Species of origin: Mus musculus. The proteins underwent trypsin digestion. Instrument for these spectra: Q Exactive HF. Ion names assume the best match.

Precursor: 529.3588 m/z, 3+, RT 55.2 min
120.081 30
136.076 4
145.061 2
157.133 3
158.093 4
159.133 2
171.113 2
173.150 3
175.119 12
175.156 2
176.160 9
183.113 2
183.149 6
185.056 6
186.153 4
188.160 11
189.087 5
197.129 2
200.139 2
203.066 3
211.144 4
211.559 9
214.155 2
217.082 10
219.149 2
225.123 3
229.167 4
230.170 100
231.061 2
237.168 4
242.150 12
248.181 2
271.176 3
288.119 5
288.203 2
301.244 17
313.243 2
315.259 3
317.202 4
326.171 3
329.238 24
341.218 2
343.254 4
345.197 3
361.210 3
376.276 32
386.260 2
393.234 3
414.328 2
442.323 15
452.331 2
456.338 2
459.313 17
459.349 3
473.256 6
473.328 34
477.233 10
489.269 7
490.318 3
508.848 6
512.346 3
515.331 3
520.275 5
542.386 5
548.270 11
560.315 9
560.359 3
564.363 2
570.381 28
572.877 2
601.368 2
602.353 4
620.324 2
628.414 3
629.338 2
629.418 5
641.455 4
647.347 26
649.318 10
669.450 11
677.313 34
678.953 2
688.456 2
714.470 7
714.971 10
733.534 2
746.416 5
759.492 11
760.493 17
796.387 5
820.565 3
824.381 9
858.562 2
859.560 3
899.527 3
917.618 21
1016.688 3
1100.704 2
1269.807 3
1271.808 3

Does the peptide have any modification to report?
Yes, specifically a TMT 6/10/11-plex tag on the N-terminus, a TMT 6/10/11-plex tag on K7 and a TMT 6/10/11-plex tag on K8.

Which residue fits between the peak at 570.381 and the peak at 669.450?
It works out to 99.069, which fits valine (V) (residue mass 99.068).

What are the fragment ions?
y1 376.276, y2 733.534, y3 820.565, y4 917.618, y4 2+ 459.313, y5 1016.688, y5 2+ 508.848, y6 2+ 572.877, y7 2+ 629.418, b1 329.238, b2 442.323, b3 570.381, b4 669.450, y6-NH3 2+ 564.363, a1 301.244, a2 414.328, a3 542.386, a4 641.455, IQV internal 341.218, whole tag 230.170

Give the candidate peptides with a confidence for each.
1. [TMT6plex]-VIQVPSK[TMT6plex]K[TMT6plex] (high)

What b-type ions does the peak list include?
b1, b2, b3 and b4.

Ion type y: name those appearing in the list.
y1, y2, y3, y4, y5, y6 and y7.

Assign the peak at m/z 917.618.
Ion: y4. m/z: 917.618. Corresponds to the last 4 residues (PSKK), charge 1+.